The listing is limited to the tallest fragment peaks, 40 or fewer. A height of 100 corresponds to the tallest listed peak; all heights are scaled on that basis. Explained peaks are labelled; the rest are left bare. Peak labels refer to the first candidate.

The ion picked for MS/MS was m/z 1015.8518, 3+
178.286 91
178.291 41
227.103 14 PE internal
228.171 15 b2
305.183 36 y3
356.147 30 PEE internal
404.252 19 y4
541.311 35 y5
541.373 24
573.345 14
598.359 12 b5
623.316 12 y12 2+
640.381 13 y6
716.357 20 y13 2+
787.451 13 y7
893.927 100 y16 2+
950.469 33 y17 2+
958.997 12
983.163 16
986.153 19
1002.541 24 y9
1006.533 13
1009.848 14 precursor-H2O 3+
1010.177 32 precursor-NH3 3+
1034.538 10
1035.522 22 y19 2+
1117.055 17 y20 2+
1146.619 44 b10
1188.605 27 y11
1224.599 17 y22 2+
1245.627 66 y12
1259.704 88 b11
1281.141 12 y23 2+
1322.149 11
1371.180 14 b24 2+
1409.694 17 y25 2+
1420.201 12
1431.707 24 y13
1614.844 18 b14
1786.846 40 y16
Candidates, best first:
#1 VKNE[+14.0157]LSQYGILPEEWGGESQFVHVSAK: strong
Modifications: methylation on E4
Elemental formula: C138H209N35O43
Bond coverage: 16 of 26
Organism: Escherichia coli
Residues the ladder does not order: V1-K2, N3-E4, S6-Q7, G9-I10, P12-E14, G17-E18, S19-Q20, S25-K27

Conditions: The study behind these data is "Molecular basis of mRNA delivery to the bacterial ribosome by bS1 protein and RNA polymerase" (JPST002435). Organism of origin: Escherichia coli. Conditions of this sample: fraction: peptide SEC fraction 7. Digestion protease: trypsin. Acquisition: HCD on Orbitrap Fusion Lumos.